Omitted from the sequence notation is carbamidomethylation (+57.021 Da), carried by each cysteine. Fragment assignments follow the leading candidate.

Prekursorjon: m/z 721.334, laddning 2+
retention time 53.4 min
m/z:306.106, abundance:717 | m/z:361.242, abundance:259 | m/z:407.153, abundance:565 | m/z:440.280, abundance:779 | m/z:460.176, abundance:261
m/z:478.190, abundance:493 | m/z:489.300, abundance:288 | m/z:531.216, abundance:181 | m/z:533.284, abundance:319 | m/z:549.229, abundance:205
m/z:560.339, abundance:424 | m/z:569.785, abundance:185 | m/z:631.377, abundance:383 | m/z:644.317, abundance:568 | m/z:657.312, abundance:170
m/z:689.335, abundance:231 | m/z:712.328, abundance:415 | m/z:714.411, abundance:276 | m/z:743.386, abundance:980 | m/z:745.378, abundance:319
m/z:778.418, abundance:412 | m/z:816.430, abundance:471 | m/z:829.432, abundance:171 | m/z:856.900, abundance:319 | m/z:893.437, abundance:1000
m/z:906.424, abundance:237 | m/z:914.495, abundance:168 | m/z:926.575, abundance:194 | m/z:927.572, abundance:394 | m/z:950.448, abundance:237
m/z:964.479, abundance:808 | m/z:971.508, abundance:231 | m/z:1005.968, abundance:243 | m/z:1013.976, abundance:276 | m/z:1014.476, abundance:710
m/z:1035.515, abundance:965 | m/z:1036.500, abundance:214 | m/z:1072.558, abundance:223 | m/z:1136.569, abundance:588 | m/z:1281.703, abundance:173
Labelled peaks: 361.24 is y(3), 489.30 is y(4), 560.34 is y(5), 631.38 is y(6), 778.42 is y(7), 893.44 is y(8), 964.48 is y(9), 1035.52 is y(10), 1136.57 is y(11), 306.11 is b(2), 407.15 is b(3), 478.19 is b(4), 549.23 is b(5), 714.41 is y(7)-CH4SO, 971.51 is y(10)-CH4SO, 1072.56 is y(11)-CH4SO, 460.18 is b(4)-H2O, 531.22 is b(5)-H2O, 689.34 is p-CH4SO++, 712.33 is p-H2O++
Ranked matches: {"SW[Dioxidation]TAADM[Oxidation]AAQITK": 0.90}
Modifications: dioxidation on W2 and oxidation on M7
Formula: C60H96N16O23S
Bond coverage: 9 of 12
Neutral mass: 1440.653 Da

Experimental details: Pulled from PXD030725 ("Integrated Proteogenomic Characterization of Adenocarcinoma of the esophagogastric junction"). The sample was prepared from Homo sapiens. Conditions of this sample: material: esophagogastric junction tissue. enzyme=trypsin. The instrument in this experiment was autoflex.